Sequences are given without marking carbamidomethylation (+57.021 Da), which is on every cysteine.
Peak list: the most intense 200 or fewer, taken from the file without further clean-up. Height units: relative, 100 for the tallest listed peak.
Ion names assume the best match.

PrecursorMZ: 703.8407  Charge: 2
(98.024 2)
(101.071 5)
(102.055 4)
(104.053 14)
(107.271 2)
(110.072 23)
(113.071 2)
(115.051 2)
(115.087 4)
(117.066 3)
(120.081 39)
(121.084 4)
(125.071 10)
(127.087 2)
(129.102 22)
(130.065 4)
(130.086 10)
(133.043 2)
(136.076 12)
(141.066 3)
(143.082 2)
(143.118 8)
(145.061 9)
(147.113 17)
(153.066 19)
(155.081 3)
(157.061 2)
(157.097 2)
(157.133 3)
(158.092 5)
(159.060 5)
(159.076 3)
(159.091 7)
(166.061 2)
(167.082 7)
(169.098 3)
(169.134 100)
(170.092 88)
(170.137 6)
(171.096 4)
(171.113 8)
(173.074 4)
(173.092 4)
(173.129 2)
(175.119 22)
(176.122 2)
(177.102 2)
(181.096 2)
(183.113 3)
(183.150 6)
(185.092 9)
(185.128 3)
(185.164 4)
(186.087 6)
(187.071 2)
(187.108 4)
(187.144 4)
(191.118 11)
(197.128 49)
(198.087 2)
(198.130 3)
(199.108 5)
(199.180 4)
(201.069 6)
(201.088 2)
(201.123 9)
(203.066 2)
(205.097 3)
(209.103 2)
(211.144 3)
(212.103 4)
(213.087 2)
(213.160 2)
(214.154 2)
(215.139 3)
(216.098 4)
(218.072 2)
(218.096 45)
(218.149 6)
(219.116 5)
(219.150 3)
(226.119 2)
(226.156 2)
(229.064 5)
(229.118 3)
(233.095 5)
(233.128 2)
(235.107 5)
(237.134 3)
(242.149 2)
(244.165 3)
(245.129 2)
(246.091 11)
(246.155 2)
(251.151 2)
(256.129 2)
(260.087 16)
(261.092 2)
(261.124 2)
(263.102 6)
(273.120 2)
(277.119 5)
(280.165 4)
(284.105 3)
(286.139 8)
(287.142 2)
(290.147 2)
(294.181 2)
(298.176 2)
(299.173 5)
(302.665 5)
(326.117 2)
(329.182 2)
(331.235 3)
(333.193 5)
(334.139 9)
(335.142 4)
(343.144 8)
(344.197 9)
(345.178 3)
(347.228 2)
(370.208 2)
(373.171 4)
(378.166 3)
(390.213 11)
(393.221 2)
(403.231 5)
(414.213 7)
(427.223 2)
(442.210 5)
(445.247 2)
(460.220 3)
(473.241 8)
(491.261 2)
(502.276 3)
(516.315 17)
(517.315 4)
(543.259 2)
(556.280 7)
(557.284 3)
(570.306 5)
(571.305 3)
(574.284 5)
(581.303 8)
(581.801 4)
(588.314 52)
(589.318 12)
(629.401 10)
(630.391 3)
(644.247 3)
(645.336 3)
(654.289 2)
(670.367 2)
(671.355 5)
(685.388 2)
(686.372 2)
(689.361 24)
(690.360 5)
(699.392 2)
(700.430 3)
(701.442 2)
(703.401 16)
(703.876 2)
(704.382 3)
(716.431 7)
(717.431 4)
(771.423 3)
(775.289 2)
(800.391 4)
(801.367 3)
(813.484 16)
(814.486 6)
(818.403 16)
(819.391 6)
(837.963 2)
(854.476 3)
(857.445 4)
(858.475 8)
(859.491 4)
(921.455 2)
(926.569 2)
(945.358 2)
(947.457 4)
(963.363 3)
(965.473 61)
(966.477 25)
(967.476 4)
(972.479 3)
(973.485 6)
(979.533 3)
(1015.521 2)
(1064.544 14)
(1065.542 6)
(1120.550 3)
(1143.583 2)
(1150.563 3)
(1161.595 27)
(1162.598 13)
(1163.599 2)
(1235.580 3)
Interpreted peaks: 102.055 [immonium E], 104.053 [immonium M], 120.081 [immonium F], 121.084 [immonium F isotope], 129.102 [y1-H2O], 130.086 [y1-NH3], 147.113 [y1], 159.091 [immonium W], 218.096 [a2], 229.064 [b2-NH3], 246.091 [b2], 256.129 [int PTG], 326.117 [b3-NH3], 333.193 [y2], 343.144 [b3], 344.197 [int PVF], 378.166 [int FET], 390.213 [y3], 442.210 [b4], 473.241 [int PVFE], 491.261 [y4], 570.306 [y5-H2O], 571.305 [y5-H2O isotope], 574.284 [int PVFET], 581.303 [y10^2+], 581.801 [y10^2+ isotope], 588.314 [y5], 589.318 [y5 isotope], 671.355 [y6-H2O], 689.361 [y6], 690.360 [y6 isotope], 800.391 [y7-H2O], 801.367 [b7-H2O], 818.403 [y7], 947.457 [y8-H2O], 965.473 [y8], 966.477 [y8 isotope], 967.476 [y8 2nd isotope], 1064.544 [y9], 1065.542 [y9 isotope], 1143.583 [y10-H2O], 1161.595 [y10], 1162.598 [y10 isotope], 1163.599 [y10 2nd isotope]
Peptide call: NMPVFETPTGWK
Confidence: 99%
Mods: none
Formula: C65H95N15O18S
Calculated mass: 1405.6700 Da
Cleavages seen: 10 of 11
Precursor neutral mass: 1405.667 Da
Another precursor seems to contribute: SGDIVLVHSAGGGVGTAIGQLAK (3+), giving 145.061 [b2], 218.149 [y2], 260.087 [b3], 331.235 [y3], 373.171 [b4], 516.315 [y5], 629.401 [y6]

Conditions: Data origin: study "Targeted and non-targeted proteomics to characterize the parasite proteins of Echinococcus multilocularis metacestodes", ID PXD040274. Sample: Echinococcus multilocularis. The sample: material: metacestode vesicle tissue; method: nanoLC C18, Q Exactive, data-dependent label-free. The protease used was trypsin. Ion dissociation was performed by HCD.